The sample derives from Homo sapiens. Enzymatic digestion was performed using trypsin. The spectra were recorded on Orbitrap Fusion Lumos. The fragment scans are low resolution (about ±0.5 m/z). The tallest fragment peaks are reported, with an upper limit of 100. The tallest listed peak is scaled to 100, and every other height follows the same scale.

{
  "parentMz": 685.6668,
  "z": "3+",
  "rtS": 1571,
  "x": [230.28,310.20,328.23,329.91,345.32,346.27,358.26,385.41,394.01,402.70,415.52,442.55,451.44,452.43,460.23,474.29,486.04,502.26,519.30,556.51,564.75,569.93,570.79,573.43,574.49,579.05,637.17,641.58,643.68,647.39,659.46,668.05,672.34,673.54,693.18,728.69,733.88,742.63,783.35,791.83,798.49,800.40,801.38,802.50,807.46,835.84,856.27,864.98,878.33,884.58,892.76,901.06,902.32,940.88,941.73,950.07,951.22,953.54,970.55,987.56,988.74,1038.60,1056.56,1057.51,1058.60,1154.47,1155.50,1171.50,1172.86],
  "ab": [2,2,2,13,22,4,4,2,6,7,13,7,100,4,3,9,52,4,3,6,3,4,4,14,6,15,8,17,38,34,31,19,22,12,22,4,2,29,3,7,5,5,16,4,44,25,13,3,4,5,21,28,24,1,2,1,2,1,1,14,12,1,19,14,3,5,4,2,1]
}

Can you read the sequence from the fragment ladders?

Precursor m/z 685.6668, charge 3+, neutral mass 2053.979 Da.

y series | from C-terminus | start H2O + H+ (19.018):
y? 345.32: +326.30 = a gap consistent with Y + Y
y? 474.29: +128.97 = E
y? 573.43: +99.14 = V
y? 672.34: +98.91 = V
y? 801.38: +129.04 = E
y? 987.56: +186.18 = W
y? 1154.47: +166.91 = a stretch of undetermined residues
End of the y ladder to MH+: 900.52 = a stretch of undetermined residues

b series, reading in from the N-terminus, initial value a proton (1.007):
b1 358.26: +357.25 = Q with the terminal +229.16
b2 415.52: +57.26 = G
b3 502.26: +86.74 = S

Given the precursor mass, the b ion at 502.26 and the y ion at 1154.47 break bonds that are 399.26 apart: a stretch of undetermined residues

Putting the steps together: [TMT6plex]-QGS<399.26><166.91>WEVVE<326.30>. This is not a full sequence.

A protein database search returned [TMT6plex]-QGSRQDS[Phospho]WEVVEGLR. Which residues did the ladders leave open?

399.26: RQD, 399.187 by calculation
166.91: S[Phospho], 166.998 by calculation
326.30: GLR, 326.207 by calculation
Total: 2053.979 Da calculated, 2053.979 Da from the precursor.

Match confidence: 0.99
Peak identities:
- y3, 345.32
- y4, 474.29
- y5, 573.43
- y6, 672.34
- y7, 801.38
- y8, 987.56
- y9, 1154.47
- b1, 358.26
- b2, 415.52
- b3, 502.26
- b4 2+, 329.91
- b6 2+, 451.44
- b12 2+, 856.27
- y3-NH3, 328.23
- y9-H3PO4, 1056.56
- y12-H3PO4 2+, 728.69
- y14-H3PO4 2+, 800.40
- b7-H3PO4, 970.55
- b8-H3PO4 2+, 579.05
- b9-H3PO4 2+, 643.68
- b10-H3PO4 2+, 693.18
- b11-H3PO4 2+, 742.63
- b13-H3PO4 2+, 835.84
- y5 isotope, 574.49
- y7 isotope, 802.50
- y9-H3PO4 isotope, 1057.51
- y9 isotope, 1155.50